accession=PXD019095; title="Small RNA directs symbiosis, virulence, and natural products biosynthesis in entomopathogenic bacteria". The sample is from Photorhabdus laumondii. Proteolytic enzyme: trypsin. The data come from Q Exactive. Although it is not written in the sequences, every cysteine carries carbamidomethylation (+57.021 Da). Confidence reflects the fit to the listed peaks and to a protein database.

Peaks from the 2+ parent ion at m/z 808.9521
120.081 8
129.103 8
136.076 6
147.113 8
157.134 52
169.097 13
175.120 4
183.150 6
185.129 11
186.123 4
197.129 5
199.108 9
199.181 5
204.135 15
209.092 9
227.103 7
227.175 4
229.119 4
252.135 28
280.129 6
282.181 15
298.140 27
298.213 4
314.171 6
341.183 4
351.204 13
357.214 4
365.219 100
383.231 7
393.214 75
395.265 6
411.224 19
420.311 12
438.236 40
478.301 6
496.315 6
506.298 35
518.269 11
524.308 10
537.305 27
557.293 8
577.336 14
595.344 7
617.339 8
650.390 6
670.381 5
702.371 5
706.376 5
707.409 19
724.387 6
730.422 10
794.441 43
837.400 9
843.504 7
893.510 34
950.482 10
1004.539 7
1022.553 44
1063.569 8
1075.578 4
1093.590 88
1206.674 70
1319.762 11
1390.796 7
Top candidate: EPAILAEVSGIVSFGK, confident, 99%
Modified residues: none | Chemical formula: C74H121N17O23 | Theoretical neutral mass: 1615.8821 Da | Precursor error: +4.7 ppm | Share of listed intensity explained: 77% | From protein: DNA-directed RNA polymerase subunit beta' (rpoC, Q7N9A3) | Species: Photorhabdus laumondii
Peak annotations: 120.081 imm(F) | 129.103 y1-H2O | 147.113 y1 | 157.134 int AI-CO | 169.097 int PA | 185.129 int AI | 186.123 y2-H2O | 199.108 a2 | 199.181 int IL-CO | 204.135 y2 | 209.092 b2-H2O | 227.103 b2 | 227.175 int IL | 229.119 int EV | 280.129 b3-H2O | 282.181 int PAI | 298.140 b3 | 298.213 int AIL | 314.171 int LAE | 351.204 y3 | 357.214 int VSGI | 383.231 a4 | 393.214 b4-H2O | 395.265 int PAIL | 411.224 b4 | 438.236 y4 | 496.315 a5 | 506.298 b5-H2O | 524.308 b5 | 537.305 y5 | 577.336 b6-H2O | 595.344 b6 | 650.390 y6 | 706.376 b7-H2O | 707.409 y7 | 724.387 b7 | 794.441 y8 | 893.510 y9 | 1004.539 y10-H2O | 1022.553 y10 | 1075.578 y11-H2O | 1093.590 y11 | 1206.674 y12 | 1319.762 y13 | 1390.796 y14